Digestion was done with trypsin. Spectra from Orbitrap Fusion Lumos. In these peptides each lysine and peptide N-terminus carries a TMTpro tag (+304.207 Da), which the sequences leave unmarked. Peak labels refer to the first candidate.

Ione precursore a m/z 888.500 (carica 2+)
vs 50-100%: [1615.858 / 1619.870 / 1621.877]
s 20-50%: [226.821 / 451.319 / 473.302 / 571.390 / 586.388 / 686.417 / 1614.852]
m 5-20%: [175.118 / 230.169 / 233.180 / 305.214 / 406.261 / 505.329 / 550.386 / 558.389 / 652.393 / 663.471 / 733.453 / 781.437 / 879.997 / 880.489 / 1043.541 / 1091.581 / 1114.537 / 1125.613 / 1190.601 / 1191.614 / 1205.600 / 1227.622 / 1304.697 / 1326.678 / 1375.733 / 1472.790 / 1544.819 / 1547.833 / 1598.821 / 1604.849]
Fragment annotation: {"175.12": "y1", "571.39": "y5", "686.42": "y6", "1043.54": "y9", "1190.60": "y10", "473.30": "b2", "586.39": "b3", "733.45": "b4", "1205.60": "b8", "558.39": "a3", "305.21": "tag ion", "1191.61": "y10 13C"}
Sequence: PALFNQDDLVALR
How sure: near certain, 99%
Alternatives: nothing close
Molecular formula: C74[13C]7H131N19[15N]2O23
Calculated mass: 1774.9902 Da
Protein: Capsular polysaccharide synthesis enzyme Cap8M (capM, Q6MMD7)
Species: Bdellovibrio bacteriovorus
Measured neutral mass: 1774.985 Da
Residues whose order the peaks leave open: P1-A2, N5-D7, L9-L12